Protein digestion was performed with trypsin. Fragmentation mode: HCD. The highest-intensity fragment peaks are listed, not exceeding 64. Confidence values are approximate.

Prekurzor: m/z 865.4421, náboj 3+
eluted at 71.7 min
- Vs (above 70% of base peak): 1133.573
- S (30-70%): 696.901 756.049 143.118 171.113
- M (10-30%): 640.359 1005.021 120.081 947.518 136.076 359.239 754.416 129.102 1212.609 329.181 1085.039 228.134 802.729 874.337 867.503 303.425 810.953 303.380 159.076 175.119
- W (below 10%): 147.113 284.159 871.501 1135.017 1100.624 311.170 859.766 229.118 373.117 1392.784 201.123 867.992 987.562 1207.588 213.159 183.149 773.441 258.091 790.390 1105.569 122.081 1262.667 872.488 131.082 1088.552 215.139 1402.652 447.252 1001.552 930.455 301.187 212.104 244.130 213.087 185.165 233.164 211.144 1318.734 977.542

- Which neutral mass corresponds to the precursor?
  The neutral mass is 2593.304 Da, from (m/z − 1.00728) × 3.

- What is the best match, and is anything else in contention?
  AVGTPC[Carbamidomethyl]DC[Carbamidomethyl]LLDIPNLRVPEDLAR, confident, 99%

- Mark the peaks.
  175.119: y1, 359.239: y3, 640.359: y11²⁺, 1392.784: y12, 696.901: y12²⁺, 754.416: y13²⁺, 810.953: y14²⁺, 867.503: y15²⁺, 947.518: y16²⁺, 1005.021: y17²⁺, 1085.039: y18²⁺, 1133.573: y19²⁺, 1212.609: y21²⁺, 171.113: b2, 228.134: b3, 329.181: b4, 1262.667: y11-NH3, 311.170: b4-H2O, 143.118: a2, 301.187: a4, 859.766: p-NH3³⁺, 131.082: int. GT-CO, 159.076: int. GT, 183.149: int. IP-CO, 201.123: int. LD-CO, 211.144: int. IP, 212.104: int. PN, 229.118: int. LD, 258.091: int. PC[Carbamidomethyl], 373.117: int. PC[Carbamidomethyl]D

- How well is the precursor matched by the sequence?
  Theory gives m/z 865.4404; the error is then +2.0 ppm.